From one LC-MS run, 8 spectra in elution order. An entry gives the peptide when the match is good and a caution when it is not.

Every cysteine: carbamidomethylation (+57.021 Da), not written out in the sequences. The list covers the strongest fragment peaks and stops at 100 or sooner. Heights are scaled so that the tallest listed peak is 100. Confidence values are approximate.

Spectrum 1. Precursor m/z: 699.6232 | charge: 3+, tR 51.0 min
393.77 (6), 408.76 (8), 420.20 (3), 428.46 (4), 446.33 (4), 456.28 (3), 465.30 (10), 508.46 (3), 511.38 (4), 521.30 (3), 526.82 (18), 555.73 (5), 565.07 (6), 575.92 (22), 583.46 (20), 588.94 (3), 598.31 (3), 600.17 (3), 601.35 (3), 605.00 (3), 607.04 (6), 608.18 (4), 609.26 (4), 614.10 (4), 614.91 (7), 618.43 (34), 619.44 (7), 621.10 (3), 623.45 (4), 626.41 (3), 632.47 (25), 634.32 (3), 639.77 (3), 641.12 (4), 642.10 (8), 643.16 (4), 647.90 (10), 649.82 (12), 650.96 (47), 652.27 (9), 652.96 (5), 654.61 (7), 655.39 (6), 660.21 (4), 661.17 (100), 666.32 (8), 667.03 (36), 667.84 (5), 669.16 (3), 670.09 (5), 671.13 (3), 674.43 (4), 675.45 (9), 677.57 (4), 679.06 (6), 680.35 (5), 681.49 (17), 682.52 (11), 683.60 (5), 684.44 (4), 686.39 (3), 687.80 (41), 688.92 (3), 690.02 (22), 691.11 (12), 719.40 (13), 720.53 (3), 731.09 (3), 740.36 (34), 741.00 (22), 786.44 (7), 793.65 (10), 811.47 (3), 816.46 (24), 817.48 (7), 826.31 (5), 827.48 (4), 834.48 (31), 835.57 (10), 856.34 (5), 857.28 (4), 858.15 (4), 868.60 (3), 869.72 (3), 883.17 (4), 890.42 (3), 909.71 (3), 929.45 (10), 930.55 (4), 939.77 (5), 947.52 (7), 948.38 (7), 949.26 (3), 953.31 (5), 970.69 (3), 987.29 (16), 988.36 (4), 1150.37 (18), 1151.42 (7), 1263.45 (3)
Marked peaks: 420.20 y4, 521.30 y5 +T, 618.43 y6 +P, 719.40 y7 +T, 834.48 y8 +D, 947.52 y9 +L, 856.34 b8, 987.29 b9 +M, 1150.37 b10 +Y, 575.92 b10 2+, 1263.45 b11 +L, 632.47 b11 2+, 690.02 b12 2+ +D, 740.36 b13 2+ +T, 816.46 y8-H2O, 929.45 y9-H2O, 465.30 y9-H2O 2+, 526.82 b10-H3PO4 2+, 583.46 b11-H3PO4 2+, 667.03 precursor-H3PO4 3+, 619.44 y6 isotope, 720.53 y7 isotope, 817.48 y8-H2O isotope, 835.57 y8 isotope, 930.55 y9-H2O isotope, 988.36 b9 isotope, 1151.42 b10 isotope
ID: RGSGS[Phospho]SEDMYLDTPTSASR
Certainty: tentative, 40%
Close rivals: RGS[Phospho]GSSEDMYLDTPTSASR, speculative, 35%; RGSGSS[Phospho]EDMYLDTPTSASR, speculative, 20%

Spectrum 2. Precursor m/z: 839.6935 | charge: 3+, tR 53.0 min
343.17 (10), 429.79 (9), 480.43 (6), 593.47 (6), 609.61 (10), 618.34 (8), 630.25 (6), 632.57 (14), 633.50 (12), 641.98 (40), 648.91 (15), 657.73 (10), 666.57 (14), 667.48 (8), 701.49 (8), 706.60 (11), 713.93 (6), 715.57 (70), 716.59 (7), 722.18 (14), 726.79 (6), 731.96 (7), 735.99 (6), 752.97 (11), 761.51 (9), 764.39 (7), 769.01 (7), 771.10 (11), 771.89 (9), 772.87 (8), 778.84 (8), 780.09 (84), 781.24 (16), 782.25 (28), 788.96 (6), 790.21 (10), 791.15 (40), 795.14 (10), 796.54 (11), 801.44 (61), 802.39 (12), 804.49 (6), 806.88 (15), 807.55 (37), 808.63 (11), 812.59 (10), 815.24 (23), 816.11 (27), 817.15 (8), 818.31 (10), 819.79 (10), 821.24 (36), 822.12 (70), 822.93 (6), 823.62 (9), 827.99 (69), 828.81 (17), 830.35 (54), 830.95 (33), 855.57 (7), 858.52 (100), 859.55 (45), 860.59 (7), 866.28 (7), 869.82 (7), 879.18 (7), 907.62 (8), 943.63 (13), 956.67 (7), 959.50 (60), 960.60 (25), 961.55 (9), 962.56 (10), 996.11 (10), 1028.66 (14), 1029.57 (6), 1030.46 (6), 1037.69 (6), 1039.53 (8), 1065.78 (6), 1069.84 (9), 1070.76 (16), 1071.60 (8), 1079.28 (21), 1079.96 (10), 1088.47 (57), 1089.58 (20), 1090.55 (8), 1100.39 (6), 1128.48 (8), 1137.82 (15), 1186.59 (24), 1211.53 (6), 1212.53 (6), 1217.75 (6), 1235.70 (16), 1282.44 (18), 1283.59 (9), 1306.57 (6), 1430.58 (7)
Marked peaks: 343.17 y3 +PVK, 761.51 y7, 858.52 y8 +P, 429.79 y8 2+, 959.50 y9 +T, 1088.47 y10 +E, 1235.70 y11 +F, 618.34 y11 2+, 1306.57 y12 +A, 866.28 y15 2+ +S[Phospho]EE, 1137.82 y20 2+, 1211.53 b10, 1282.44 b11 +A, 641.98 b11 2+, 715.57 b12 2+ +F, 780.09 b13 2+ +E, 830.35 b14 2+ +T, 879.18 b15 2+ +P, 943.63 b16 2+ +E, 1037.69 b18 2+ +ST, 666.57 b12-H3PO4 2+, 859.55 y8 isotope, 960.60 y9 isotope, 1089.58 y10 isotope, 1212.53 b10 isotope, 1283.59 b11 isotope
ID: NEPRSSDS[Phospho]EEAFETPESTTPVK
Certainty: speculative, 35%
Close rivals: NEPRS[Phospho]SDSEEAFETPESTTPVK, speculative, 30%; NEPRSS[Phospho]DSEEAFETPESTTPVK, speculative, 30%

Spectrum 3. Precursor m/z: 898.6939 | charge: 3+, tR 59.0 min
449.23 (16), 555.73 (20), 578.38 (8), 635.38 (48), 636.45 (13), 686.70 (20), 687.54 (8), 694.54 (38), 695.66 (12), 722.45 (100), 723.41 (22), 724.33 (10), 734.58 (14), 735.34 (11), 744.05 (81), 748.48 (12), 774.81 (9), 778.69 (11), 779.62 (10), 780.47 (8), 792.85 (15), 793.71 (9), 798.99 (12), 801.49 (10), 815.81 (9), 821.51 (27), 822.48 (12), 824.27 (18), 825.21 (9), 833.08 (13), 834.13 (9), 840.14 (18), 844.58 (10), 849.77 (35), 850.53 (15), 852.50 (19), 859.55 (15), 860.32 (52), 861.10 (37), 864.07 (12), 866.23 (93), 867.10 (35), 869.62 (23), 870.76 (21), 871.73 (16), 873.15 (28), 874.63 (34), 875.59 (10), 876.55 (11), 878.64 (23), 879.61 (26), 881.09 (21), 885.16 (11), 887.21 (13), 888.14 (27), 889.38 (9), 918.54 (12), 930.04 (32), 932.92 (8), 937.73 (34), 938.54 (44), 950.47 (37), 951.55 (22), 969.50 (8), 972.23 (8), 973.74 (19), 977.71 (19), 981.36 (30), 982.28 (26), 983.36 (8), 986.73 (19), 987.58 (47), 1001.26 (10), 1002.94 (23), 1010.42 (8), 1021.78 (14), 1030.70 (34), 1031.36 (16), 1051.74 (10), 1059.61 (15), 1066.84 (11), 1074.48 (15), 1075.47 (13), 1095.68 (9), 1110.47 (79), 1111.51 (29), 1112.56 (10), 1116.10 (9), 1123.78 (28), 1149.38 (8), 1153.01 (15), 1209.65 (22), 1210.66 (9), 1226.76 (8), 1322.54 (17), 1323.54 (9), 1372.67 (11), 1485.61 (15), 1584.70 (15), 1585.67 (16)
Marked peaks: 449.23 y5, 578.38 y6 +E, 635.38 y7 +G, 722.45 y8 +S, 821.51 y9 +V, 950.47 y10 +E, 1110.47 y11 +C, 1209.65 y12 +V, 1372.67 y13 +Y, 860.32 y16 2+ +CGE, 1322.54 b11, 1485.61 b12 +Y, 1584.70 b13 +V, 792.85 b13 2+, 873.15 b14 2+ +C, 937.73 b15 2+ +E, 1030.70 b17 2+ +VS, 1123.78 b19 2+ +GE, 694.54 b12-H3PO4 2+, 1074.48 b19-H3PO4 2+, 866.23 precursor-H3PO4 3+, 636.45 y7 isotope, 723.41 y8 isotope, 822.48 y9 isotope, 951.55 y10 isotope, 1111.51 y11 isotope, 1210.66 y12 isotope, 1323.54 b11 isotope, 1585.67 b13 isotope
ID: IHNLS[Phospho]ESDCGEYVCEVSGEGGTSK
Certainty: tentative, 50%
Close rivals: IHNLSES[Phospho]DCGEYVCEVSGEGGTSK, tentative, 45%

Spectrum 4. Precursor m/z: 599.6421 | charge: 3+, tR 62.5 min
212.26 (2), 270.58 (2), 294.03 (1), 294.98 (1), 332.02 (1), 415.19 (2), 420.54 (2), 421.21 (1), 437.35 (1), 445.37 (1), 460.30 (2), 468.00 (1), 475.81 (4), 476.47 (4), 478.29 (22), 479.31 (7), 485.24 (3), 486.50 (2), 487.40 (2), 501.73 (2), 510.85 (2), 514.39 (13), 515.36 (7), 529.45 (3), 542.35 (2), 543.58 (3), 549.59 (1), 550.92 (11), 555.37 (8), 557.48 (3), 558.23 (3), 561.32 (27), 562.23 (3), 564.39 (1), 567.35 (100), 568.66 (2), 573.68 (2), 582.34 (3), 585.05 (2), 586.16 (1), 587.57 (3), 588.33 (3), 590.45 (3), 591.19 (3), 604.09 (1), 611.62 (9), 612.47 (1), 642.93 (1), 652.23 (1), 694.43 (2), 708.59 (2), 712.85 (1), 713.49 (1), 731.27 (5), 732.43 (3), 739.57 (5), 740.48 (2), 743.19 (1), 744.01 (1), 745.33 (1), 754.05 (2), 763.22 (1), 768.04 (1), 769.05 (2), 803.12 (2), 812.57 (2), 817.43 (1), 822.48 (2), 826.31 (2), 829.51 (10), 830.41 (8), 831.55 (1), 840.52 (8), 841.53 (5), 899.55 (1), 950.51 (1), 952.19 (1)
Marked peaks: 478.29 y4, 829.51 y7 +PSS[Phospho], 514.39 b4, 739.57 b6 +PQ, 840.52 b7 +T, 611.62 b11-H3PO4 2+ or b5, 567.35 precursor-H3PO4 3+, 740.48 b6 isotope, 841.53 b7 isotope
ID: RLPFPQTKPSS[Phospho]PSFK
Certainty: fair, 75%
Close rivals: RLPFPQTKPS[Phospho]SPSFK, speculative, 15%

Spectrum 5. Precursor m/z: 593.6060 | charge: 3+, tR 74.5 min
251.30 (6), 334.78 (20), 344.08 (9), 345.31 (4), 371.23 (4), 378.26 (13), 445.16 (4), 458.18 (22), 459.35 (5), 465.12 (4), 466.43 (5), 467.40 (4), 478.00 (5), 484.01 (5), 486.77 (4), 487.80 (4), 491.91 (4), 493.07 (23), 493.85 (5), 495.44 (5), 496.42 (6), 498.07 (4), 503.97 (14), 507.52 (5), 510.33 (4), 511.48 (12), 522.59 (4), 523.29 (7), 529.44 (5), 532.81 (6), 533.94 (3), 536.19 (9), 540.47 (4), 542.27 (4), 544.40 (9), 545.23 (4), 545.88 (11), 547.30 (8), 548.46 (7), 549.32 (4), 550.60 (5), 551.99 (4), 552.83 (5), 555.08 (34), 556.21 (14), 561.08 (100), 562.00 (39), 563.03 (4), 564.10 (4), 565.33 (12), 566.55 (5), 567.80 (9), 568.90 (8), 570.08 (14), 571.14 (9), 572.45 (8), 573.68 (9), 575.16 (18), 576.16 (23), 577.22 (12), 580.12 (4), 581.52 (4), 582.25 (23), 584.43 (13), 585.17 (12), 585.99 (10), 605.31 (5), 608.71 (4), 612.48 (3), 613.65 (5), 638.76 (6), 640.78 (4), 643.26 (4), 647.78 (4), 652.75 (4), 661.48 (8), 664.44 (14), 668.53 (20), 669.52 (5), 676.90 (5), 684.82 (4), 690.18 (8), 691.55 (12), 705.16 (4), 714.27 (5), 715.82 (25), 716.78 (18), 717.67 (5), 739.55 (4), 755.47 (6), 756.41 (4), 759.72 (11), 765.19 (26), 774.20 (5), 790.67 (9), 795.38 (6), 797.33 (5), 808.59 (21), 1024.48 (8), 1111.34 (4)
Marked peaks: 371.23 y3 +VPR, 458.18 y4 +S, 668.53 y6 +PL, 334.78 y6 2+, 755.47 y7 +S, 378.26 y7 2+, 493.07 y9 2+ +TK, 691.55 y12 2+ +S[Phospho]DD, 765.19 y13 2+ +F, 808.59 y14 2+ +S, 251.30 b2 +YS, 565.33 b4 +FS[Phospho], 795.38 b6 +DD, 1024.48 b8 +TK, 1111.34 b9 +S, 759.72 y14-H3PO4 2+, 582.25 b5-H3PO4, 503.97 b8-H2O 2+, 507.52 b9-H3PO4 2+, 612.48 b11-H3PO4 2+, 547.30 b4-H2O or b9-H2O 2+, 561.08 precursor-H3PO4 3+, 459.35 y4 isotope, 669.52 y6 isotope, 756.41 y7 isotope
ID: YSFS[Phospho]DDTKSPLSVPR
Certainty: tentative, 55%
Close rivals: YSFSDDT[Phospho]KSPLSVPR, tentative, 40%

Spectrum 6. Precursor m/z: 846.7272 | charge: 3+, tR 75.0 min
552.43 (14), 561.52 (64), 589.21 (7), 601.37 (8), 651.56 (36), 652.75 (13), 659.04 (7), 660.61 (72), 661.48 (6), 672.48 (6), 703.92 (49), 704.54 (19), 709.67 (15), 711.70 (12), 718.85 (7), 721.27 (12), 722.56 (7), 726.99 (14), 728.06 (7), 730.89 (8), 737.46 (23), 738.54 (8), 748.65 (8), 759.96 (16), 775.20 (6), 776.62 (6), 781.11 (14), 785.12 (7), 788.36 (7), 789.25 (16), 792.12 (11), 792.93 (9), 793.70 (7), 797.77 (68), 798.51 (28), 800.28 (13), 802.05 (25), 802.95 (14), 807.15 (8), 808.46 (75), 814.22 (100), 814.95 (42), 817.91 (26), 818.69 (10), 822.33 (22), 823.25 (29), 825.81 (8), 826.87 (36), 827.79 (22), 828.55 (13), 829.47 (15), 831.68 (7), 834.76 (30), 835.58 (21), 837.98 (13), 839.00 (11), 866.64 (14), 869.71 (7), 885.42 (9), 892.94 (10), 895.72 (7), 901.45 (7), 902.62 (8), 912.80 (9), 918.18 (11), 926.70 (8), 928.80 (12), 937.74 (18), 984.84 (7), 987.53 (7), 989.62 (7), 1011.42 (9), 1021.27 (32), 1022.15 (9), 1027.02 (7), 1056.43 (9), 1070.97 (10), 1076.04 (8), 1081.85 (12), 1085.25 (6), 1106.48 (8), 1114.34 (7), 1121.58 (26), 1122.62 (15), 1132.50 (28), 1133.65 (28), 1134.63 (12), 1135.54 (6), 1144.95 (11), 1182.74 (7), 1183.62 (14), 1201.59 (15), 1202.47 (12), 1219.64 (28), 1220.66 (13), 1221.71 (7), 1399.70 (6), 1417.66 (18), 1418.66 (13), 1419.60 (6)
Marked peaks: 737.46 y6, 1121.58 y10, 703.92 y13 2+ +SPT, 937.74 y17 2+, 1021.27 y18 2+ +S[Phospho], 1132.50 b10, 1219.64 b11 +S, 659.04 b12 2+ +P, 1417.66 b13 +T, 709.67 b13 2+, 1011.42 b19 2+, 1182.74 b22 2+ +QDV, 651.56 y12-H2O 2+, 1201.59 b11-H2O, 1399.70 b13-H2O, 561.52 b11-H3PO4 2+ or y10 2+, 660.61 y12 2+ or b13-H3PO4 2+, 814.22 precursor-H3PO4 3+, 738.54 y6 isotope, 1122.62 y10 isotope, 1202.47 b11-H2O isotope, 1220.66 b11 isotope, 1418.66 b13 isotope
ID: [Gln->pyro-Glu]-QSLGES[Phospho]PRTLSPTPSAEGYQDVR
Certainty: tentative, 50%
Close rivals: [Gln->pyro-Glu]-QS[Phospho]LGESPRTLSPTPSAEGYQDVR, speculative, 15%; [Gln->pyro-Glu]-QSLGESPRT[Phospho]LSPTPSAEGYQDVR, speculative, 10%; [Gln->pyro-Glu]-QSLGESPRTLS[Phospho]PTPSAEGYQDVR, speculative, 10%

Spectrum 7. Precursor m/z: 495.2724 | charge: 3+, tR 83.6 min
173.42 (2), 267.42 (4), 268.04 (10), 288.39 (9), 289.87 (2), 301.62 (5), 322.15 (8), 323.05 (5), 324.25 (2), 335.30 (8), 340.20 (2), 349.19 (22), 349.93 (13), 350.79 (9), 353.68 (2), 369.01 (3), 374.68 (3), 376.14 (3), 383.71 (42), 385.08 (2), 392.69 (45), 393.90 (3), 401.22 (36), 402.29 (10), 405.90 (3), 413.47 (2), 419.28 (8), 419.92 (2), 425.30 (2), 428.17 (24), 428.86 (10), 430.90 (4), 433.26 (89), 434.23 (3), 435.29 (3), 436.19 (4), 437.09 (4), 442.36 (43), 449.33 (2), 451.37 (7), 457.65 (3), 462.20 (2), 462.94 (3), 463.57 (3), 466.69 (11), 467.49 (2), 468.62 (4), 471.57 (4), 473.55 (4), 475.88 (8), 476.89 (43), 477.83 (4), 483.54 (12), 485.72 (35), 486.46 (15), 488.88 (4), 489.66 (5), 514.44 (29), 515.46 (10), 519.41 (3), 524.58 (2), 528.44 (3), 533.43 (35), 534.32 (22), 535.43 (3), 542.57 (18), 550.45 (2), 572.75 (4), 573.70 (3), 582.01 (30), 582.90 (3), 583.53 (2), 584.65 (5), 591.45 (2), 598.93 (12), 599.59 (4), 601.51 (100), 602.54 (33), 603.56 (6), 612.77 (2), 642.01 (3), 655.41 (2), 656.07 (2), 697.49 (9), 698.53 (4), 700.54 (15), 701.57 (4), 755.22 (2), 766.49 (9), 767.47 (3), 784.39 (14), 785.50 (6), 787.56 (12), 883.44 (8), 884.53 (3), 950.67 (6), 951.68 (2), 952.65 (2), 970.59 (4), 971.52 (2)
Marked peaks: 288.39 y2 +LR, 401.22 y3 +I, 514.44 y4 +I, 601.51 y5 +S, 466.69 y12 3+, 883.44 b8, 442.36 b8 2+, 970.59 b9 +S, 485.72 b9 2+, 542.57 b10 2+ +I, 598.93 b11 2+ +I, 476.89 b9-H2O 2+, 533.43 b10-H2O 2+, 402.29 y3 isotope, 515.46 y4 isotope, 602.54 y5 isotope, 884.53 b8 isotope, 971.52 b9 isotope
ID: STKARTS[Phospho]ASIILR
Certainty: tentative, 60%
Close rivals: STKART[Phospho]SASIILR, speculative, 15%; S[Phospho]TKARTSASIILR, speculative, 5%; IGTLQDRPPSPFR, speculative, 5%

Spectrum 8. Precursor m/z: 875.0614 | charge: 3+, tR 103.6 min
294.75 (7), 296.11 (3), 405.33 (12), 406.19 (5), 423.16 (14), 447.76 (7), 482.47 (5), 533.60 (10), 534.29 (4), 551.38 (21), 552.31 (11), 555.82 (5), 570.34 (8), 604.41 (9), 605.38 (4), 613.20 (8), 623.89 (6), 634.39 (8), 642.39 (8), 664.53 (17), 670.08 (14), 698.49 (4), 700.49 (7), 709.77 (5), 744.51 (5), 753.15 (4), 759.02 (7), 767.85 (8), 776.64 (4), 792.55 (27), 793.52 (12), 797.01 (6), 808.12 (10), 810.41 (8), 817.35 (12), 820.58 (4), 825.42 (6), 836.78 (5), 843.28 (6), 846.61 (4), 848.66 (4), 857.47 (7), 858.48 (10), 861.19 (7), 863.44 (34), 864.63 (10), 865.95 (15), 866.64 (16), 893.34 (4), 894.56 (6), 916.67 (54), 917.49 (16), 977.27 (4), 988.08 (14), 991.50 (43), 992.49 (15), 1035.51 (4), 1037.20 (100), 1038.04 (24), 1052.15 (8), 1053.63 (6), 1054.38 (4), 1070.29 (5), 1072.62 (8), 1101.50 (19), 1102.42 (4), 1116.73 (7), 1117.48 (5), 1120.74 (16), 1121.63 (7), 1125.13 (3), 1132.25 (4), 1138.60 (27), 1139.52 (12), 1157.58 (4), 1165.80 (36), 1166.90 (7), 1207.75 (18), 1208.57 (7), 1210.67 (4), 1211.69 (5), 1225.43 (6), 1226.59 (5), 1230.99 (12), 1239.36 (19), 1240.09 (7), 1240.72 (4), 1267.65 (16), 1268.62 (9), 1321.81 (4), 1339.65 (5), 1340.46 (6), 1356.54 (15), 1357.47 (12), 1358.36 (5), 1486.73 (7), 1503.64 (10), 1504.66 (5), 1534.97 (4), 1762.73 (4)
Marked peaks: 423.16 y3 +EFK, 551.38 y4 +Q, 664.53 y5 +I, 792.55 y6 +Q, 863.44 y7 +A, 1120.74 y9 +EQ, 1267.65 y10 +F, 634.39 y10 2+, 866.64 y14 2+, 1138.60 b10, 1356.54 b12 +SM, 1503.64 b13 +F, 916.67 b16 2+ +EQA, 1037.20 b18 2+ +QI, 1165.80 b20 2+ +QE, 1239.36 b21 2+ +F, 405.33 y3-H2O, 846.61 y7-NH3, 604.41 b11-H2O 2+, 1339.65 b12-NH3, 670.08 b12-H2O 2+, 767.85 b14-H3PO4 2+, 988.08 b18-H3PO4 2+, 1052.15 b19-H3PO4 2+, 1116.73 b20-H3PO4 2+, 808.12 b14-H2O 2+ or y13-H2O 2+, 991.50 b9 or y8, 406.19 y3-H2O isotope, 793.52 y6 isotope, 864.63 y7 isotope, 1139.52 b10 isotope, 1268.62 y10 isotope, 1340.46 b12-NH3 isotope, 1357.47 b12 isotope, 1504.66 b13 isotope
ID: [Gln->pyro-Glu]-QAQRGSS[Phospho]NVFSMFEQAQIQEFK
Certainty: tentative, 40%
Close rivals: [Gln->pyro-Glu]-QAQRGS[Phospho]SNVFSMFEQAQIQEFK, tentative, 40%; [Gln->pyro-Glu]-QAQRGSSNVFS[Phospho]MFEQAQIQEFK, speculative, 15%

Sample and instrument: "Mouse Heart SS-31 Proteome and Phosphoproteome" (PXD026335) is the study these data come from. Source organism: Mus musculus. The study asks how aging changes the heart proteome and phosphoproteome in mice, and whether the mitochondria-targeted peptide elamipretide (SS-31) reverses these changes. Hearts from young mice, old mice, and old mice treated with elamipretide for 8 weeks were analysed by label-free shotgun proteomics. Sample details: material: heart; extract: phosphopeptide enrichment (Fe-IMAC); method: LTQ Orbitrap Velos, CID ion trap MS/MS. Digestion enzyme: trypsin. Fragmentation = CID. Fragment masses are of low resolution, good to about 0.5 m/z.